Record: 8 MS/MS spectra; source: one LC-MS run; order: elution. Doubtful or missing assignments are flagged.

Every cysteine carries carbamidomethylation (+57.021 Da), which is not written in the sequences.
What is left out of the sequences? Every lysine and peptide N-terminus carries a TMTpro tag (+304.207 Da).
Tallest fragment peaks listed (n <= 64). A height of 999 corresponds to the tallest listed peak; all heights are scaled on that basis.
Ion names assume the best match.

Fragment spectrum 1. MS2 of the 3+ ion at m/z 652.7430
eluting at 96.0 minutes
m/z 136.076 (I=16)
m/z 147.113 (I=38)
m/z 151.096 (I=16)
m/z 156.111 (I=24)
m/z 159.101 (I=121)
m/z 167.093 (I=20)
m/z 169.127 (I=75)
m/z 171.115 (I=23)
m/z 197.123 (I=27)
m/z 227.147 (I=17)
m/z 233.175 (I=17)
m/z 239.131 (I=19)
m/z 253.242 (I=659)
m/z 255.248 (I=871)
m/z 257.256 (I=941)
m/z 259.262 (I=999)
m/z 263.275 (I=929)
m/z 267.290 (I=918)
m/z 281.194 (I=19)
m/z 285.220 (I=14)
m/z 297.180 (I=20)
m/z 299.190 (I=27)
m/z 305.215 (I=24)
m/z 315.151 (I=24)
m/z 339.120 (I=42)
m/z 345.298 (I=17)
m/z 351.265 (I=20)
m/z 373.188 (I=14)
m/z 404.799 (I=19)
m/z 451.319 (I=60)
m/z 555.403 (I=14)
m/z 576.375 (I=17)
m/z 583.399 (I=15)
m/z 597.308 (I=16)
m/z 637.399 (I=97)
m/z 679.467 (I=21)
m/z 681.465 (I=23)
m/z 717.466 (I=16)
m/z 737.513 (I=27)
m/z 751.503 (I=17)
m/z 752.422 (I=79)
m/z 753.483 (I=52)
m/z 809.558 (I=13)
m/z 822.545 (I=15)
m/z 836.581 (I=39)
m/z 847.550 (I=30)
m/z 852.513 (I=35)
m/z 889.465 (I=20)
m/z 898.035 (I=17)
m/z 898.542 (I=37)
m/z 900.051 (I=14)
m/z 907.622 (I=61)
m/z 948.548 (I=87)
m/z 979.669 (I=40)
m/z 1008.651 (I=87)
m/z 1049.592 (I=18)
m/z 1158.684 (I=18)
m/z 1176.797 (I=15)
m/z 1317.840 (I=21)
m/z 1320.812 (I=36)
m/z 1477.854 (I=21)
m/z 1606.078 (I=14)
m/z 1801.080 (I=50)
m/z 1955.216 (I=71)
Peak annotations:
- y2, 637.399
- y5, 948.548
- b4, 1008.651
- y3, 752.422
- b3, 907.622
- y1, 451.319
- b2, 836.581
- b1, 737.513
- whole tag, 305.215
- y6, 1049.592
Proposed sequence: KVATPVDWK - very likely
Mods: only the fixed ones | Bond coverage: 7 of 8

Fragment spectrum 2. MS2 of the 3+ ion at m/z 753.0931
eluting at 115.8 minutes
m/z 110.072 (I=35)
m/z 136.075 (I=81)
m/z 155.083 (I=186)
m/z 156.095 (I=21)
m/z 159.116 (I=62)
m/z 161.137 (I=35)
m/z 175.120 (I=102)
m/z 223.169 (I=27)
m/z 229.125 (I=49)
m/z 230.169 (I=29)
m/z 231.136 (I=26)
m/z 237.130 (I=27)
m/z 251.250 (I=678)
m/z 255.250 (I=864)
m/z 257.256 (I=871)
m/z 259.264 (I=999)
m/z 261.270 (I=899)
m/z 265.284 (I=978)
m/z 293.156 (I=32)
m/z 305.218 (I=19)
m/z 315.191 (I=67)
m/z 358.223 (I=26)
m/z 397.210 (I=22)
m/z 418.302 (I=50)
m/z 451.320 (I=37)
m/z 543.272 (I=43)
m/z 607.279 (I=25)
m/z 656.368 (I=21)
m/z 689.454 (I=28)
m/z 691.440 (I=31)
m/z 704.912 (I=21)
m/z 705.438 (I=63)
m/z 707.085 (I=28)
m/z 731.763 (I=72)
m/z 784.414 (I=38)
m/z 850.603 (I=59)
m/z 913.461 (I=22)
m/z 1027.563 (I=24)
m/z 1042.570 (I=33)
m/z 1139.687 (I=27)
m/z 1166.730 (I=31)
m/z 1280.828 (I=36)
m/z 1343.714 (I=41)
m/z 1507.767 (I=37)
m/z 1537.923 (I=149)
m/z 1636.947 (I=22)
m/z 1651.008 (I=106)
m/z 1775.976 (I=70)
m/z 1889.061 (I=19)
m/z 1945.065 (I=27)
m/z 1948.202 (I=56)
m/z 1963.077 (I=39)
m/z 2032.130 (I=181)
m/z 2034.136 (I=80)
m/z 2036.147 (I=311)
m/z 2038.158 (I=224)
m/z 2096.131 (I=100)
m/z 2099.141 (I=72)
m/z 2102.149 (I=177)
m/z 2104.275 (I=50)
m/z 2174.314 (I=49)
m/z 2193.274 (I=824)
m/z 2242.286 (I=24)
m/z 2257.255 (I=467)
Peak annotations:
- b8, 1537.923
- b9, 1651.008
- y1, 175.120
- imm(Y), 136.075
- p-CH4SO+++, 731.763
- y13-CH4SO, 1775.976
- b7++, 705.438
- b2, 850.603
- b1, 418.302
- y5-CH4SO, 543.272
- y7-CH4SO, 784.414
- b6, 1280.828
- y5, 607.279
- y8-CH4SO, 913.461
- whole tag, 305.218
Proposed sequence: LKPGYLEQLPGM[Oxidation]MR - toss-up or LKPGYLEQLPGMM[Oxidation]R - toss-up

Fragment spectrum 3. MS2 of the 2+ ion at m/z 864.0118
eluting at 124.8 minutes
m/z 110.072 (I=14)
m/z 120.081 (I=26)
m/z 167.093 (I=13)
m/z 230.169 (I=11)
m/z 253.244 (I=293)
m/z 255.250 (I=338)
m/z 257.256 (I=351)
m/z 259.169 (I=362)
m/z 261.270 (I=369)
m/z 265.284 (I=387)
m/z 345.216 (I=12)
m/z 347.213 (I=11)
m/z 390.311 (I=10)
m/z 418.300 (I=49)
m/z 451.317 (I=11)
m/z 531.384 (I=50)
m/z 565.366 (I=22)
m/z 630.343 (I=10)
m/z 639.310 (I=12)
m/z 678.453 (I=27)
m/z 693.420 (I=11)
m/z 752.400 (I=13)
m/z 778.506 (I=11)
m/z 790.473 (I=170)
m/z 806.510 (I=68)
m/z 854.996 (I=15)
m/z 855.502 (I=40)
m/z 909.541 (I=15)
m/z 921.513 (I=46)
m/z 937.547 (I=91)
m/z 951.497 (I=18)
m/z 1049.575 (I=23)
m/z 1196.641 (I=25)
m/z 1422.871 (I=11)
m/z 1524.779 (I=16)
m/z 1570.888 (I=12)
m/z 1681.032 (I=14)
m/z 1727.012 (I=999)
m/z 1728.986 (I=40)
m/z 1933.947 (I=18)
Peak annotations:
- p, 1727.012
- y4, 790.473
- b5, 937.547
- b4, 806.510
- b2, 531.384
- b1, 418.300
- y5, 921.513
- p-NH3++, 855.502
- b3, 678.453
- imm(F), 120.081
- y7, 1196.641
- y6, 1049.575
- y2, 565.366
- p-H2O++, 854.996
- y3, 693.420
- y1, 451.317
Proposed sequence: LIFQMPQNK - near certain
Mods: only the fixed ones | Bond coverage: 8 of 8

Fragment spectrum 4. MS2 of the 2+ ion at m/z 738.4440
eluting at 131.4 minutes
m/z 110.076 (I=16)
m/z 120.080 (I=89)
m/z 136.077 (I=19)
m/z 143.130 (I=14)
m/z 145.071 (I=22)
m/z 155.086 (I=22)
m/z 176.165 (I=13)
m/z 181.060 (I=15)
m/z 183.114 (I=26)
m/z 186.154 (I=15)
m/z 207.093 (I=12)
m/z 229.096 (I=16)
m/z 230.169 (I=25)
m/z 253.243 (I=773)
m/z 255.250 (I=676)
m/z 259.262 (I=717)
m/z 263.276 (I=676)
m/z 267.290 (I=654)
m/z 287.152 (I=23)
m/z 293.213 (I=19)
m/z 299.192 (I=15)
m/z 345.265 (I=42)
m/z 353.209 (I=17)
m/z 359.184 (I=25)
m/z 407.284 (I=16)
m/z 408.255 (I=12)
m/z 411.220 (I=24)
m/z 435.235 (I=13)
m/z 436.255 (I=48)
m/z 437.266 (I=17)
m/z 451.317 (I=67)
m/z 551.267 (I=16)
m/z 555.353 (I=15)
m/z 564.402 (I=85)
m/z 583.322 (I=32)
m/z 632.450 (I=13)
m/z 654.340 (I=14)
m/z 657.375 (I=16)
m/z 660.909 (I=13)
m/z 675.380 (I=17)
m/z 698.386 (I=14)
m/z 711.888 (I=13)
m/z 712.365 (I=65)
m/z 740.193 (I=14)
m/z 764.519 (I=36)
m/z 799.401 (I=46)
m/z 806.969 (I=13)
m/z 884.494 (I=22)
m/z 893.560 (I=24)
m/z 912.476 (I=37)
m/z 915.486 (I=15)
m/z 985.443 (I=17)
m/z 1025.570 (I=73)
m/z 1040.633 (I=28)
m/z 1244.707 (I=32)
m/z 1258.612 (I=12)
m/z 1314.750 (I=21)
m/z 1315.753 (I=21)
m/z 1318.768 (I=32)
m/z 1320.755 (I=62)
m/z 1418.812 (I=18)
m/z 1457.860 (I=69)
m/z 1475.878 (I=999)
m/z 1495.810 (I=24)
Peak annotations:
- p, 1475.878
- imm(F), 120.080
- y2, 564.402
- b6, 1025.570
- y1, 451.317
- b3, 712.365
- b1, 436.255
- b4, 799.401
- b5, 912.476
- y4, 764.519
- b2, 583.322
- y6, 1040.633
- y5, 893.560
- a1, 408.255
Proposed sequence: MFESILK - very likely
Mods: only the fixed ones | Bond coverage: 6 of 6

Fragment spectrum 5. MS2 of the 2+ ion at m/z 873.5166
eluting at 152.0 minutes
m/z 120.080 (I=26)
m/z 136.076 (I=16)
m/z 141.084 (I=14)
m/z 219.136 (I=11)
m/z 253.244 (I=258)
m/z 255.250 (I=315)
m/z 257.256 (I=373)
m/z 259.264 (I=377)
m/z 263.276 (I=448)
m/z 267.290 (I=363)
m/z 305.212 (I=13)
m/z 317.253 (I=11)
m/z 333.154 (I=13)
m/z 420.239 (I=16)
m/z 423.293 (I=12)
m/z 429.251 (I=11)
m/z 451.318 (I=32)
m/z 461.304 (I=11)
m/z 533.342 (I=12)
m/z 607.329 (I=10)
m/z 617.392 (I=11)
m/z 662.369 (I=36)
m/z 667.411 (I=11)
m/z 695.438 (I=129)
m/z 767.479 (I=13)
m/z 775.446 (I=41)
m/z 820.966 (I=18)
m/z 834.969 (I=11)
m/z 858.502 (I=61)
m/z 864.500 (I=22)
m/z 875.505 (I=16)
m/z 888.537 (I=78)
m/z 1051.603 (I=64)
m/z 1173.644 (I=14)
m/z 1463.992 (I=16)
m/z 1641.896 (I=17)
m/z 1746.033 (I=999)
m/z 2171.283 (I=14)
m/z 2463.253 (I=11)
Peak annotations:
- p, 1746.033
- y3, 695.438
- b5, 888.537
- b6, 1051.603
- y4, 858.502
- b4, 775.446
- b3, 662.369
- y1, 451.318
- imm(F), 120.080
- p-H2O++, 864.500
- imm(Y), 136.076
- b1, 420.239
- whole tag, 305.212
Proposed sequence: DIELLYPFK - very likely
Mods: only the fixed ones | Bond coverage: 6 of 8

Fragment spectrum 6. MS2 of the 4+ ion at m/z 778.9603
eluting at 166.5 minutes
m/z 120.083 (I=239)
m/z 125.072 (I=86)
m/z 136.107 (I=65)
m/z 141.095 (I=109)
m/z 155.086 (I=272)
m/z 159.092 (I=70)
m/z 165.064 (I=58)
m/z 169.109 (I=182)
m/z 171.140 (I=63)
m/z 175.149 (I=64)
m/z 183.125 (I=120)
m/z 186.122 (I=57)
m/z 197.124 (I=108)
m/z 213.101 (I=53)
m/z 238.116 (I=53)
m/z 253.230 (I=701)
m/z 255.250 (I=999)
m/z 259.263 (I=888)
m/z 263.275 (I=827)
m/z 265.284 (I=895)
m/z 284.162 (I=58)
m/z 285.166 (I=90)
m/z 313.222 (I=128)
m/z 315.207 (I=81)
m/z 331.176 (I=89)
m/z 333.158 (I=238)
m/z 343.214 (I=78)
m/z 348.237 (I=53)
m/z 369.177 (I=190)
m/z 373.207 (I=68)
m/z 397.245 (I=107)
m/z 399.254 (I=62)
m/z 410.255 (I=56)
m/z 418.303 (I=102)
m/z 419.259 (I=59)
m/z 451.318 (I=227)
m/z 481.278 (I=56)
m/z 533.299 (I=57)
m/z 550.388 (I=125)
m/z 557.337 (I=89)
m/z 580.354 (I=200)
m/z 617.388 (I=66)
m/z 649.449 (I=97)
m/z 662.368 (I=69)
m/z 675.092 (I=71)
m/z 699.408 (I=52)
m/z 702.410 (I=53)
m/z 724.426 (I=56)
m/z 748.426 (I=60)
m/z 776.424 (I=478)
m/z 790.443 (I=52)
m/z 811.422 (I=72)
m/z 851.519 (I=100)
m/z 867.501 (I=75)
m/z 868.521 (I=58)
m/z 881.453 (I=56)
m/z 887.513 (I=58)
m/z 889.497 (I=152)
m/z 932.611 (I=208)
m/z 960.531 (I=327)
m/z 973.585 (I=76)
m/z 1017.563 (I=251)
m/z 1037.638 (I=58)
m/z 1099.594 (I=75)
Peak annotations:
- b6, 960.531
- b7, 1017.563
- y1, 451.318
- y6, 932.611
- b5, 889.497
- y2, 550.388
- y3, 649.449
- b3, 662.368
Proposed sequence: DLENLAGPVSLSTPAQLVAPSVVVK - very likely
Mods: only the fixed ones | Bond coverage: 8 of 24

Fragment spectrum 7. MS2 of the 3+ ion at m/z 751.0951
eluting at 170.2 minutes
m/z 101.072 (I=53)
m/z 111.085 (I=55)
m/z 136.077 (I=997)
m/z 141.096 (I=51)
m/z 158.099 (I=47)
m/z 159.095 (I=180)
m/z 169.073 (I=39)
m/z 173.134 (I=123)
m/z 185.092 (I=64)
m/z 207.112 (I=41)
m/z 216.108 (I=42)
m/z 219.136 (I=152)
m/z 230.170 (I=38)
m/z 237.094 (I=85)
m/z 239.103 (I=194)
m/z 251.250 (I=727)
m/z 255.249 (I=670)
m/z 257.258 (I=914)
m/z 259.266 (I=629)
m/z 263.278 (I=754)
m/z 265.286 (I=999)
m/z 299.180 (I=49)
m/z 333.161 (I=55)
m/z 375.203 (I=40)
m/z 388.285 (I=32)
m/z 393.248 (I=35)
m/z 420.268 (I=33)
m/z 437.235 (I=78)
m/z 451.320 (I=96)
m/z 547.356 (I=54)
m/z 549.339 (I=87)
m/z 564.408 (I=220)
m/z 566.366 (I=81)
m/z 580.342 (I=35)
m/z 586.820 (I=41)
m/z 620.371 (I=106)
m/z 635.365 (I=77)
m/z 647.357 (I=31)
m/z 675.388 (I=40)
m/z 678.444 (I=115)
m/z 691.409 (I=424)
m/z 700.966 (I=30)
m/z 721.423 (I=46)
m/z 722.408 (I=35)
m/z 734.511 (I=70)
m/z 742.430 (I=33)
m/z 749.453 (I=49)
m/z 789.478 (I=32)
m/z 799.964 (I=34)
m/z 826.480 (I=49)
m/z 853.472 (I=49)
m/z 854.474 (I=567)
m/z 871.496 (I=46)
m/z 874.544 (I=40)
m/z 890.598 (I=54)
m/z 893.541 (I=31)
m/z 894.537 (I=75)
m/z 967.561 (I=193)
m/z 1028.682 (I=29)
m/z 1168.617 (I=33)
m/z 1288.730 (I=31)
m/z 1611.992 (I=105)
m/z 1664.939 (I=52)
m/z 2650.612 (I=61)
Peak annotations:
- imm(Y), 136.077
- b5, 854.474
- b4, 691.409
- b6, 967.561
- y3, 678.444
- b3, 620.371
- b2, 549.339
- imm(Q), 101.072
- a5, 826.480
- y4-NH3, 789.478
- y5, 893.541
Proposed sequence: MLAAYLYEVSQLKN - near certain
Mods: only the fixed ones | Bond coverage: 7 of 13

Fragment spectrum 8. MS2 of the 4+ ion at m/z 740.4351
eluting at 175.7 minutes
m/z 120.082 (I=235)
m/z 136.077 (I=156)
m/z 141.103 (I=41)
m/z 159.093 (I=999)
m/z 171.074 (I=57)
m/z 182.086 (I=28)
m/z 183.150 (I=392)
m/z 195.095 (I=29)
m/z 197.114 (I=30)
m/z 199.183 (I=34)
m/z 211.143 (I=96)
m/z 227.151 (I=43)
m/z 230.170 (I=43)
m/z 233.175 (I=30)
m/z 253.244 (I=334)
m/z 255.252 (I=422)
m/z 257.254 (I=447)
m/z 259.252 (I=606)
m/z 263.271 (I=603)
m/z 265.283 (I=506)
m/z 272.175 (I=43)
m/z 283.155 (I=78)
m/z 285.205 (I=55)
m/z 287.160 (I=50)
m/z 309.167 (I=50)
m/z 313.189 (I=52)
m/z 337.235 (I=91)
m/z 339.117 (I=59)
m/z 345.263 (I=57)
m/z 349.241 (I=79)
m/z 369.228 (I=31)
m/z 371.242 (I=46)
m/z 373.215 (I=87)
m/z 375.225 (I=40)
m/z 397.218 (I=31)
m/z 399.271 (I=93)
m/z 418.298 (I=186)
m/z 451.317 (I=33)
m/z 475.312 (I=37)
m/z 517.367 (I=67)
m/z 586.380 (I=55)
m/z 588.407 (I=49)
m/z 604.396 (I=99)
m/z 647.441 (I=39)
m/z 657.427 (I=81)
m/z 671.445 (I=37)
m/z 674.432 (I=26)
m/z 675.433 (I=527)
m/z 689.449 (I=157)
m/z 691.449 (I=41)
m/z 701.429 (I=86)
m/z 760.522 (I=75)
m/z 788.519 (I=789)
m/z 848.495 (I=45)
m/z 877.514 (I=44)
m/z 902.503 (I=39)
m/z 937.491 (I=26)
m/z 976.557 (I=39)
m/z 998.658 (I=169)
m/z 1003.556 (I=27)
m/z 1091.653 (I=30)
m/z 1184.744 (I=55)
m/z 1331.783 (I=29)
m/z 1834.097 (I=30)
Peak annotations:
- imm(F), 120.082
- b4, 689.449
- b3, 588.407
- y3, 371.242
- y8, 902.503
- b2, 475.312
- b4-H2O, 671.445
- y9, 1003.556
Proposed sequence: GLLTPSTATLLLEAQAATGFLVDPVR - toss-up

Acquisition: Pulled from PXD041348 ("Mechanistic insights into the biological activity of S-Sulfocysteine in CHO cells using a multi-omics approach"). Taxon: Cricetulus griseus. Conditions of this sample: run type: fraction series; strain: CHO-K1 GS; material: cells; extract: tryptic peptides, high pH reversed-phase fraction; fraction: fraction 4. enzyme=trypsin. MS used: timsTOF Pro.